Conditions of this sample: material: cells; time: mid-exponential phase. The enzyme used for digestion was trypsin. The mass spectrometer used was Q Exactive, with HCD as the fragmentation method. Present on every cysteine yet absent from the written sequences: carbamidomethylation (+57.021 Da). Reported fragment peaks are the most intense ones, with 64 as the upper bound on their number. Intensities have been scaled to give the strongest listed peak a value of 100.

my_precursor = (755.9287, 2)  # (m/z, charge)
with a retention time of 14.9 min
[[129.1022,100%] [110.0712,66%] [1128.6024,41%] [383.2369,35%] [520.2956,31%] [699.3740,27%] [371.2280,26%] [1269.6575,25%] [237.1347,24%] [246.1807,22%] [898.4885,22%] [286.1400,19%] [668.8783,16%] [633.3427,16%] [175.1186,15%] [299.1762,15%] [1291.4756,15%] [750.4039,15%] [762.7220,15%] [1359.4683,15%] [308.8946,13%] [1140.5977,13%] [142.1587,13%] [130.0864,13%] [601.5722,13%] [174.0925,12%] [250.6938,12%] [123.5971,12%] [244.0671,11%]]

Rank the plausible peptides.
IKELEHQIHHVK
Probability: 99%

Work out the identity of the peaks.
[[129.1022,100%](y1-H2O+) [110.0712,66%](imm(H)) [1128.6024,41%](b9+) [383.2369,35%](y3+) [520.2956,31%](y4+) [699.3740,27%](y11++) [371.2280,26%](b3+) [1269.6575,25%](y10+) [237.1347,24%](internal-HV) [246.1807,22%](y2+) [898.4885,22%](y7+) [286.1400,19%](?) [668.8783,16%](?) [633.3427,16%](b10++) [175.1186,15%](?) [299.1762,15%](?) [1291.4756,15%](?) [750.4039,15%](b6+) [762.7220,15%](?) [1359.4683,15%](?) [308.8946,13%](?) [1140.5977,13%](y9+) [142.1587,13%](?) [130.0864,13%](y1-NH3+) [601.5722,13%](?) [174.0925,12%](?) [250.6938,12%](?) [123.5971,12%](?) [244.0671,11%](?)]

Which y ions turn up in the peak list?
y2, y3, y4, y7, y9, y10 and y11.

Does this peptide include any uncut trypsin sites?
Missed after K2; count 1.

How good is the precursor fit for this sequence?
Against the calculated m/z of 755.9281, the error is +0.8 ppm.

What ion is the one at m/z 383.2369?
Peak at m/z 383.2369, assigned y3+: the last 3 residues (HVK), charge 1+.